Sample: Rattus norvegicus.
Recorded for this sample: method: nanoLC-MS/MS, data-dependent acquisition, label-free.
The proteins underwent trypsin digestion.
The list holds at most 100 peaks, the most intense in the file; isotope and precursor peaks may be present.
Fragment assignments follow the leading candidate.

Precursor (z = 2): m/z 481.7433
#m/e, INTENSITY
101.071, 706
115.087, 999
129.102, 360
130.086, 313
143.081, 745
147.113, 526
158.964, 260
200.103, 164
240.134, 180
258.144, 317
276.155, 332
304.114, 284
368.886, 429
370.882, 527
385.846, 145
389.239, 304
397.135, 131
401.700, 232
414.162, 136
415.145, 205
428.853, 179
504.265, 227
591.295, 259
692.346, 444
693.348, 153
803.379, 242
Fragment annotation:
m/z 101.07: immonium Q
m/z 115.09: a2
m/z 129.10: y1-18
m/z 130.09: y1-17
m/z 143.08: b2
m/z 147.11: y1
m/z 200.10: int. AQ
m/z 258.14: y2-18
m/z 276.16: y2
m/z 304.11: int. TSD
m/z 389.24: y3
m/z 401.70: y7-18(2+)
m/z 504.27: y4
m/z 591.30: y5
m/z 692.35: y6
m/z 693.35: y6 M+1
m/z 803.38: y7-17
Peptide: AAQTSDLEK
How sure: firm
Other candidates: n/a
PTMs: none | Chemical formula: C39H67N11O17 | Calculated mass: 961.4716 Da | Intensity explained: 75% | Protein's organism: Rattus norvegicus | Measured neutral mass: 961.472 Da | Order not fixed by the main ion series: none